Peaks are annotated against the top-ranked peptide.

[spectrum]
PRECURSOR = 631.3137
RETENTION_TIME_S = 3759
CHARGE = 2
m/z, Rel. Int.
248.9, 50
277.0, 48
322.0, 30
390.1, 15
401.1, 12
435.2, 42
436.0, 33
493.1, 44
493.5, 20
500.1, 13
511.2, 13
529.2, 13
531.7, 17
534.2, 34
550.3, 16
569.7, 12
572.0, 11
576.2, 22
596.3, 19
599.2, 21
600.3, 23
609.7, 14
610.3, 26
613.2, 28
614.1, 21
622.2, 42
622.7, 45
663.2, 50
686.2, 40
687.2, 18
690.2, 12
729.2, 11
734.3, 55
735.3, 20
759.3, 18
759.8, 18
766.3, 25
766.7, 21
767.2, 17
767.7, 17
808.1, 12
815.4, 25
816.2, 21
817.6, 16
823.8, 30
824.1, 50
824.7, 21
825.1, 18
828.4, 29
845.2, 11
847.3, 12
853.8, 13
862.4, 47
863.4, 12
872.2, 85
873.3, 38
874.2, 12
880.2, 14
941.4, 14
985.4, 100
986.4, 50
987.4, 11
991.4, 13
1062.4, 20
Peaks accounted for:
- y2 +FR, 322.0
- y5 +YGG, 599.2
- y6 +S, 686.2
- y7 +E, 815.4
- y8 +G, 872.2
- y9 +L, 985.4
- y9²⁺, 493.1
- b2 +YL, 277.0
- b3 +L, 390.1
- b5 +GE, 576.2
- b6 +S, 663.2
- a2, 248.9
- prec-H2O²⁺, 622.2
- y6 13C, 687.2
- y8 13C, 873.3
- y9 13C, 986.4
Candidate: YLLGESYGGFR (confidence 0.99)
Mods: none
Formula: C59H84N14O17
Monoisotopic mass: 1260.6139 Da
Mass error: -0.8 ppm
Explained intensity: 40%
Backbone bonds with an ion: 6 of 10

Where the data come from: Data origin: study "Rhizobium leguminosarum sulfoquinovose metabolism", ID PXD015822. Species: Rhizobium cf. leguminosarum. Experimental condition: material: whole cell lysate; treatment: sulfoquinovose. The digesting enzyme was trypsin. Data were collected with CID fragmentation on LTQ Orbitrap Elite. Expect fragment mass errors of up to 0.5 m/z.